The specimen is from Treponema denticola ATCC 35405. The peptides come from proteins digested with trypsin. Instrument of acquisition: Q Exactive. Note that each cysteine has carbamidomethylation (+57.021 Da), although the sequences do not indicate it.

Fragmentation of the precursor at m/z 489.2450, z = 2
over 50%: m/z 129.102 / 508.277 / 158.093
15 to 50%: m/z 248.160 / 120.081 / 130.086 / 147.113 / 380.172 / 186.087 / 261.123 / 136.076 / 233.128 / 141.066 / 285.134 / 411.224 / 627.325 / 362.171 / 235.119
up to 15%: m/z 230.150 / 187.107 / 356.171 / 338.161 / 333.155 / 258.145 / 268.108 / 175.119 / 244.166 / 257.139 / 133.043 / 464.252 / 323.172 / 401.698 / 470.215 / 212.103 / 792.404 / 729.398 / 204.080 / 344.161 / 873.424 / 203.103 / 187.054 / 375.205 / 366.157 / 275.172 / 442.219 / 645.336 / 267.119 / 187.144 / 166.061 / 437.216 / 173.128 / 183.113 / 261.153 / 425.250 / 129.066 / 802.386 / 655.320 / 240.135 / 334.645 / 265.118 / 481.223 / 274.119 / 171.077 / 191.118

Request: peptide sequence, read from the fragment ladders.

The precursor at m/z 489.2450 with charge 2+ has a neutral mass of 976.475 Da.

y ions read from the C-terminal end; the starting point is water plus a proton (19.018):
y1 147.113: +128.095 = K
y2 248.160: +101.047 = T
y3 411.224: +163.064 = Y
y4 508.277: +97.053 = P
y5 645.336: +137.059 = H
y6 792.404: +147.068 = F
Subtract the last y ion from the whole peptide (MH+): 185.08 = possibly A + N, or G + Q

With a proton (1.007) as the starting point, the b ladder from the N-terminus reads:
b2 186.087: +185.080 = possibly A + N, or G + Q
b3 333.155: +147.068 = F
b4 470.215: +137.060 = H

Result: [185.080]FHPYTK, incomplete where a mass is shown.

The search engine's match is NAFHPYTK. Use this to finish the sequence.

NA weighs 185.080, for the gap of 185.080.
Calculated mass 976.477 Da; observed 976.475 Da.

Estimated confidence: 99%
Fragment annotation: immonium F (120.081), y1-H2O+ (129.102), y1-NH3+ (130.086), immonium Y (136.076), y1+ (147.113), a2+ (158.093), b2+ (186.087), y2-H2O+ (230.150), internal-PY-CO (233.128), internal-HP (235.119), y2+ (248.160), internal-FH-CO (257.139), internal-PY (261.123), internal-YT (265.118), internal-FH (285.134), y5++ (323.172), b3+ (333.155), internal-PYT-H2O (344.161), internal-AFH (356.171), internal-PYT (362.171), y3+ (411.224), a4+ (442.219), b4+ (470.215), y4+ (508.277), y5-H2O+ (627.325), y5+ (645.336), y6+ (792.404)